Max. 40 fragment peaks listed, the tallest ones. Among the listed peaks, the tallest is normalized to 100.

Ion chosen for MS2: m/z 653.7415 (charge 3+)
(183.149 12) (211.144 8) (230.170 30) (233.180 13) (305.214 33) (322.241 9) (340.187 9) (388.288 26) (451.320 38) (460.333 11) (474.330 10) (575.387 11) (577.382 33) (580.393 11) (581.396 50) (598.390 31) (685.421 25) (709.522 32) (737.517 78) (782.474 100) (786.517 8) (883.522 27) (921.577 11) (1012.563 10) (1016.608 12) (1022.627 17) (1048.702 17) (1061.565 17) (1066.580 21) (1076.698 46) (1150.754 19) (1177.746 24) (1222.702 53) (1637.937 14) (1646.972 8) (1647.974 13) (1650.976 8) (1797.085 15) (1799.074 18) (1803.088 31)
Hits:
- [TMTpro]-K[TMTpro]PLETPSFK[TMTpro]: near certain
Modifications: a TMTpro tag on the N-terminus, a TMTpro tag on K1 and a TMTpro tag on K9 | Share of listed intensity explained: 58% | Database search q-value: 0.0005 | Source protein: Xin actin-binding repeat-containing protein 1 (XIRP1, Q702N8) | Protein positions: 1681-1689 | Organism: Homo sapiens | Order taken from the database: P2-L3
Fragment matches:
451.320 → y1
598.390 → y2
685.421 → y3
782.474 → y4
883.522 → y5
1012.563 → y6
1222.702 → y8
737.517 → b1
474.330 → b3 2+
1076.698 → b4
1177.746 → b5
709.522 → a1
1048.702 → a4
183.149 → int PL-CO
211.144 → int PL
340.187 → int PLE
305.214 → whole tag

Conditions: The sample material stems from Homo sapiens. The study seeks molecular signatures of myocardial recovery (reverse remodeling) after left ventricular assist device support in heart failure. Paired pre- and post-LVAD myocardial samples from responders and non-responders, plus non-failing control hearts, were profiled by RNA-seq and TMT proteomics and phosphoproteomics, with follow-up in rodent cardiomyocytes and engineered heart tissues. The protein sample was treated with trypsin for digestion. Acquired on Q Exactive HF-X. Multiply charged fragments may be listed at their singly charged m/z, since the data were charge-deconvoluted.